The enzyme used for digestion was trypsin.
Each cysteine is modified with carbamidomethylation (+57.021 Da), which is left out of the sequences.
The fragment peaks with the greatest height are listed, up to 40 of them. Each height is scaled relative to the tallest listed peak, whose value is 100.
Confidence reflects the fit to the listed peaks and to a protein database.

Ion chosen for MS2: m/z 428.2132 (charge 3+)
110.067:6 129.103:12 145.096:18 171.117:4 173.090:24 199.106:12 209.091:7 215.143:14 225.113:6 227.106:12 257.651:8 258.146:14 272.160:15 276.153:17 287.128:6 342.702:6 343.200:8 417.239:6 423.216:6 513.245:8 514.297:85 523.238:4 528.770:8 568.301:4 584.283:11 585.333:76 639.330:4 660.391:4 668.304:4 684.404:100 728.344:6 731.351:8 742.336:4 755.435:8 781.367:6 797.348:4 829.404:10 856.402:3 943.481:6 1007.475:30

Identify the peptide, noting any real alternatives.
PEINTSHLDEK (confidence 0.99)

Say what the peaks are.
y_1-H2O: 129.103
a_2: 199.106
b_2-H2O: 209.091
b_2: 227.106
y_2-H2O: 258.146
y_2: 276.153
y_9^2: 528.770
y_10-H2O^2: 584.283
y_6: 728.344
y_7: 829.404
y_8: 943.481
b_9: 1007.475

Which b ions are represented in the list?
b2 and b9.

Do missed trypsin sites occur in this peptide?
No missed cleavages.

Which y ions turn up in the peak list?
y2, y6, y7, y8 and y9.